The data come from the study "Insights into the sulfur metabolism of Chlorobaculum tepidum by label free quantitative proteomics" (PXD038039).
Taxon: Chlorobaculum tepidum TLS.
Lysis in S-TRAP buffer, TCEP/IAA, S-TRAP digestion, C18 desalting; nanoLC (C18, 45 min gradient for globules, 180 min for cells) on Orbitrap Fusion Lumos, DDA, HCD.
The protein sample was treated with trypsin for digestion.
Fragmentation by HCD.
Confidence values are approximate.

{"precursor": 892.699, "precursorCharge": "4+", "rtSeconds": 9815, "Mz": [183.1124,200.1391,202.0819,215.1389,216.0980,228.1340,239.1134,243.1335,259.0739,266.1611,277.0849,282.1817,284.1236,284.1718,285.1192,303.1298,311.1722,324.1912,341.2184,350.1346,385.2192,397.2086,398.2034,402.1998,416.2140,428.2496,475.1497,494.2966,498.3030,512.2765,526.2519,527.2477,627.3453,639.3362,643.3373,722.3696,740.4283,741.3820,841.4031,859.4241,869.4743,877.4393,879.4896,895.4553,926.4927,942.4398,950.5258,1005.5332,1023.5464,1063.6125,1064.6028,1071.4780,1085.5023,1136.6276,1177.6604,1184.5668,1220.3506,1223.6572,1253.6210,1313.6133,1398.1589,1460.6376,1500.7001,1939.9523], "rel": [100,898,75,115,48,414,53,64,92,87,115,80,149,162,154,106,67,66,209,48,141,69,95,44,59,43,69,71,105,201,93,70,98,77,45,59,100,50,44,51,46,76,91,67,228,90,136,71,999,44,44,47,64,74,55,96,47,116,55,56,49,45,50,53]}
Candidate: NLLSNTIEITSQNHGFAVEM[+15.9949]ESLPGELELTHK
How sure: fairly confident
Mods: oxidation on M20 | Chemical formula: C154H247N41O54S | Theoretical neutral mass: 3566.7563 Da | Share of listed intensity explained: 73% | Species: Chlorobaculum tepidum | Measured neutral mass: 3566.767 Da | Order not fixed by the main ion series: N1-L2, N5-T6, I7-E21, H31-K32
Peak annotations: 284.1718 is y2 | 385.2192 is y3 | 498.3030 is y4 | 627.3453 is y5 | 740.4283 is y6 | 869.4743 is y7 | 926.4927 is y8 | 1023.5464 is y9 | 512.2765 is y9^2 | 1136.6276 is y10 | 1223.6572 is y11 | 228.1340 is b2 | 341.2184 is b3 | 428.2496 is b4 | 643.3373 is b6 | 266.1611 is y2-H2O | 1005.5332 is y9-H2O | 1398.1589 is y25-NH3^2 | 324.1912 is b3-NH3 | 200.1391 is a2 | 202.0819 is internal SN | 215.1389 is internal TI | 216.0980 is internal NT | 239.1134 is internal TH | 243.1335 is internal IE | 259.0739 is internal EM[+15.9949]-H2O | 277.0849 is internal EM[+15.9949] | 284.1236 is internal PGE | 285.1192 is internal SNT-H2O | 303.1298 is internal SNT | 397.2086 is internal LPGE | 416.2140 is internal LSNT | 526.2519 is internal PGELE | 639.3362 is internal PGELEL